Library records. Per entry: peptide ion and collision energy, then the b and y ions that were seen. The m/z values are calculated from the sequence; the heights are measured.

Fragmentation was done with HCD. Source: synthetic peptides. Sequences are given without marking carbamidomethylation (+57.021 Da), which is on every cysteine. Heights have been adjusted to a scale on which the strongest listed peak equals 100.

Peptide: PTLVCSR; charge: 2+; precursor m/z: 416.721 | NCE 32
175.12	8	y1
199.11	20	b2
261.13	1	y4²⁺
262.15	5	y2
312.19	4	b3
317.67	1	y5²⁺
411.26	1	b4
422.18	20	y3
521.25	45	y4
634.33	85	y5
735.38	100	y6

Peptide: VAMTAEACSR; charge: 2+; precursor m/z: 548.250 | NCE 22
171.11	45	b2
175.12	2	y1
262.15	5	y2
302.15	19	b3
347.15	1	y6²⁺
397.68	6	y7²⁺
403.20	22	b4
422.18	14	y3
463.20	100	y8²⁺
474.24	15	b5
493.22	29	y4
498.72	9	y9²⁺
603.28	7	b6
622.26	59	y5
674.32	4	b7
693.30	69	y6
794.35	79	y7
834.35	2	b8
921.38	1	b9
925.39	57	y8
996.42	14	y9

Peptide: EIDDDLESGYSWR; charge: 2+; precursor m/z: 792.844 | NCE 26
175.12	12	y1
243.13	22	b2
361.20	15	y2
448.23	29	y3
473.19	9	b4
588.21	23	b5
611.29	11	y4
668.32	46	y5
755.35	100	y6
884.39	96	y7
997.47	44	y8
1112.50	23	y9
1227.53	29	y10
1342.55	82	y11